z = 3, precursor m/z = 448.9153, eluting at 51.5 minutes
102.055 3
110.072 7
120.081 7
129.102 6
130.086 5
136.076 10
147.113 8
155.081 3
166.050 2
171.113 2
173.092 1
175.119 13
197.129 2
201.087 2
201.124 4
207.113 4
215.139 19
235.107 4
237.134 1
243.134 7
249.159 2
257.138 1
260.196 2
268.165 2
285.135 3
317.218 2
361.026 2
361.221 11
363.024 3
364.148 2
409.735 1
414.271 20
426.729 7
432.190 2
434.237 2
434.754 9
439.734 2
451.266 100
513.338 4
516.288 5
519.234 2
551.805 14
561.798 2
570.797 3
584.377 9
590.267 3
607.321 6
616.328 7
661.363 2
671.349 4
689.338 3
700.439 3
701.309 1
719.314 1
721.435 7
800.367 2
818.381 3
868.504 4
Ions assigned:
* 102.055 = Imm-E
* 110.072 = Imm-H
* 120.081 = Imm-F
* 129.102 = y1-18
* 130.086 = y1-17
* 136.076 = Imm-Y
* 147.113 = y1
* 155.081 = int PG
* 171.113 = int AV
* 173.092 = int EA-28
* 197.129 = int VP
* 201.087 = int EA
* 207.113 = int AY-28
* 215.139 = a2
* 235.107 = int AY
* 243.134 = b2
* 257.138 = int FH-28
* 260.196 = y2
* 268.165 = int AVP
* 285.135 = int FH
* 317.218 = y3
* 361.221 = y7^2+
* 364.148 = int EAY
* 414.271 = y4
* 434.754 = y8^2+
* 513.338 = y5
* 516.288 = y9^2+
* 519.234 = int AYFH
* 551.805 = y10^2+
* 584.377 = y6
* 607.321 = y11-18^2+
* 616.328 = y11^2+
* 721.435 = y7
* 868.504 = y8
Plausible peptides:
#1 LEAYFHAVPGLK (99%)
Chemical formula: C65H97N15O16; Calculated monoisotopic mass: 1343.7238 Da; Precursor error: +0.2 ppm; Matched intensity: 54%; Bonds covered: 11 of 11; Order not fixed by the main ion series: none

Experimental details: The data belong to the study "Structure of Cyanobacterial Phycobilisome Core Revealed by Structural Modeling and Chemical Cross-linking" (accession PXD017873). Species: Synechocystis sp. PCC 6803 substr. GT-S. Conditions of this sample: treatment: BS3 chemical cross-linking. Enzymatic digestion was performed using trypsin. Mass spectrometer: Q Exactive HF.